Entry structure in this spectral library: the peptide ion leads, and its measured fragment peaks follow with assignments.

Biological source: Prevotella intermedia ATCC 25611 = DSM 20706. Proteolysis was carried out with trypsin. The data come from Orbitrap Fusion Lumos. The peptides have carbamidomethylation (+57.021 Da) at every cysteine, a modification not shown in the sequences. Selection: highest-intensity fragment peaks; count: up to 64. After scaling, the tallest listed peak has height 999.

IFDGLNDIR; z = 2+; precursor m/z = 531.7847
86.093 , 33
86.097 , 599 L/I immonium
87.055 , 12 N immonium
104.053 , 22
120.076 , 18
120.081 , 354 F immonium
129.103 , 12
172.117 , 21
175.120 , 100 y1
178.247 , 10
211.110 , 10
217.139 , 97
228.135 , 12 internal LN
233.153 , 24
233.167 , 536 a2
235.110 , 27 internal FD-CO
245.134 , 40
261.162 , 119 b2
263.105 , 26 internal FD
286.142 , 14 internal DGL
288.205 , 355 y2
320.127 , 38 internal FDG
352.710 , 33
359.177 , 25
376.190 , 28 b3
387.207 , 24
392.706 , 20 y7-H2O++
403.234 , 30 y3
405.216 , 21 a4
433.212 , 24 b4
504.285 , 10
508.292 , 38
515.217 , 16
517.277 , 97 y4
607.360 , 14
630.362 , 41 y5
670.357 , 13 y6-NH3
687.384 , 400 y6
704.415 , 160
784.398 , 32 y7-H2O
785.388 , 42 y7-NH3
802.412 , 999 y7
818.458 , 96
931.459 , 13
931.553 , 11
932.462 , 26 y8-NH3
942.511 , 10
949.481 , 440 y8
959.464 , 15
Match probability: 0.90

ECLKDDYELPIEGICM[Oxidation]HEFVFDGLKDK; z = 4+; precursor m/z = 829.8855
120.080 , 234 F immonium
129.102 , 592 y1-H2O
136.075 , 750 Y immonium
147.113 , 271 y1
183.149 , 999 internal LP-CO
211.144 , 583 internal LP
212.102 , 135
243.134 , 131 internal EL
247.123 , 125
262.139 , 172 y2
275.118 , 124
282.180 , 179
297.953 , 138
302.129 , 115
325.188 , 129
340.187 , 274 internal ELP
344.139 , 142
355.497 , 116
385.153 , 123 b3-H2O
390.236 , 192 y3
397.210 , 143 internal PIEG
428.285 , 199
509.579 , 130
523.167 , 175 internal DDYE
560.340 , 379 y5
562.263 , 177
636.314 , 126
651.265 , 153
697.014 , 228
717.682 , 160 y18+++
718.013 , 350 y18+++ isotope
764.343 , 384
790.367 , 168
800.343 , 130
821.373 , 139 y13++
822.438 , 344 y7
861.409 , 719
874.925 , 193
906.427 , 268 y15++
920.352 , 158
921.504 , 215 y8
930.444 , 169
938.947 , 326 y16-CH4SO++
961.944 , 332 y16-H2O++
963.940 , 202
966.344 , 188
970.947 , 469 y16++
984.349 , 233
999.511 , 288
1027.986 , 304
1035.403 , 319 b8-H2O
1044.016 , 454 y18-CH4SO++
1049.995 , 162
1053.417 , 738 b8
1067.019 , 152 y18-H2O++
1068.569 , 396 y9
1076.017 , 678 y18++
1135.522 , 218
1138.580 , 314
1148.495 , 180 b9-H2O
1166.503 , 628 b9
1197.615 , 193 y10
1334.661 , 256 y11
1490.961 , 147
Match probability: 0.98

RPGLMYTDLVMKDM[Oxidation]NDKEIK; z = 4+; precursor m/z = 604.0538
129.102 , 208 y1-H2O
130.086 , 56 y1-NH3
136.075 , 611 Y immonium
147.113 , 131 y1
185.165 , 48
201.123 , 63 internal DL-CO
217.082 , 74 internal TD
229.118 , 97 internal DL
260.143 , 59 internal MK
260.197 , 248 y2
311.182 , 51 b3
328.186 , 65 internal DLV
330.166 , 76 internal TDL
359.689 , 50 b6++
371.229 , 44 y3-H2O
380.145 , 41 internal YTD
396.272 , 72 a4
401.207 , 58 b7-H2O++
410.213 , 68 b7++
424.267 , 426 b4
458.721 , 90 b8-H2O++
467.726 , 81 b8++
517.334 , 97 y4
527.312 , 160 a5
536.785 , 54 y9-CH4SO++
555.307 , 999 b5
560.276 , 45 y9-NH3++
565.947 , 45 y14+++
568.784 , 172 y9++
595.829 , 58
596.323 , 105
599.551 , 74 precursor-H2O++++
599.801 , 52 precursor-NH3++++
602.305 , 128 y10-CH4SO++
625.299 , 40 y10-H2O++
634.305 , 502 y10++
651.839 , 130 y11-CH4SO++
674.834 , 40 y11-H2O++
683.839 , 462 y11++
690.375 , 170 a6
708.381 , 89 y12-CH4SO++
718.370 , 515 b6
740.380 , 232 y12++
765.894 , 137 y13-CH4SO++
789.386 , 45 y13-NH3++
797.894 , 301 y13++
816.418 , 102 y14-CH4SO++
819.418 , 76 b7
839.412 , 38 y14-H2O++
848.417 , 244 y14++
893.438 , 51 y7
916.433 , 48 b8-H2O
917.433 , 48 b8-H2O isotope
929.950 , 84 y15++
934.444 , 665 b8
944.466 , 88 y8-CH4SO
1008.462 , 131 y8
1047.528 , 176 b9
1072.561 , 44 y9-CH4SO
1121.495 , 59
1136.559 , 71 y9
1146.595 , 52 b10
1203.598 , 39 y10-CH4SO
1267.601 , 78 y10
Match probability: 0.99